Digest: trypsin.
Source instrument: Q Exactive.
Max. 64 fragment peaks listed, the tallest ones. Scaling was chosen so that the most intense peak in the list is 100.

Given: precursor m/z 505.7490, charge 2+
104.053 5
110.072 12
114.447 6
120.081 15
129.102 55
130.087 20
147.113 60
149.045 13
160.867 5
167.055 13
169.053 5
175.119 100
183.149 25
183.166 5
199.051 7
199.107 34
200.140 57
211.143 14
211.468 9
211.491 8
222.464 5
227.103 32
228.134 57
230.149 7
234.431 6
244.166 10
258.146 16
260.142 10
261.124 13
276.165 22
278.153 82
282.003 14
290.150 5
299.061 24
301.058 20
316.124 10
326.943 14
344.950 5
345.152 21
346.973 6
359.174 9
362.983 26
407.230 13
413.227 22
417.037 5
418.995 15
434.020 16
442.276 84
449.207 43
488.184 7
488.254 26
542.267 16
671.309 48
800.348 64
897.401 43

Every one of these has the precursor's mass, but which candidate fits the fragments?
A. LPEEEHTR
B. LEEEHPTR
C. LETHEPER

LPEEEHTR, labeled A. Matched fragment ions of the b and y series: 9 for A, 4 for B and 3 for C.

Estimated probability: 0.99
Fragment matches:
175.119	y1
800.348	y6
671.309	y5
449.207	y7^2
897.401	y7
183.149	a2
276.165	y2
413.227	y3
542.267	y4
211.143	b2
110.072	immonium H